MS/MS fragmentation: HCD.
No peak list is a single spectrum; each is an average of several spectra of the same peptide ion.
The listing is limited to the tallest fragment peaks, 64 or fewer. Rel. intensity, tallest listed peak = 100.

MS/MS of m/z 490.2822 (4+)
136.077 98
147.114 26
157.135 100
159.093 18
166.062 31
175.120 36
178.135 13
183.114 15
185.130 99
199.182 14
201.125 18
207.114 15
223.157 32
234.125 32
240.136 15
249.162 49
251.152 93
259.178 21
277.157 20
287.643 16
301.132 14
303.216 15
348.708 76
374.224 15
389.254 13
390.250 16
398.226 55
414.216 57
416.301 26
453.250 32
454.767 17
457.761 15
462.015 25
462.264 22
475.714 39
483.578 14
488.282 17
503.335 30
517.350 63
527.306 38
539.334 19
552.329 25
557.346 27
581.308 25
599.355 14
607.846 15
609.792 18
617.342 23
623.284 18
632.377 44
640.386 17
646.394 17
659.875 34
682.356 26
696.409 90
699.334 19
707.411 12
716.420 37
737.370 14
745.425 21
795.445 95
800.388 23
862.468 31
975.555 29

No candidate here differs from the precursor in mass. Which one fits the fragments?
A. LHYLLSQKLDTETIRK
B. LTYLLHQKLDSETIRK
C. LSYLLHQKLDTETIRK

LHYLLSQKLDTETIRK, option A. Matched b and y ion counts: 17 for A, 6 for B and 12 for C.

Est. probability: 0.99
Fragment ions: y1 = 147.11, y2 = 303.22, y3 = 416.30, y4 = 517.35, y4 2+ = 259.18, y5 = 646.39, y6 2+ = 374.22, y7 = 862.47, y8 = 975.56, y8 2+ = 488.28, y9 2+ = 552.33, y11 2+ = 659.88, y12 2+ = 716.42, y15 4+ = 462.02, b2 = 251.15, b3 = 414.22, b4 = 527.31, b5 = 640.39, y10-NH3 2+ = 607.85, y12-H2O 2+ = 707.41, a2 = 223.16, Imm-Y = 136.08, y15 4+ M+1 = 462.26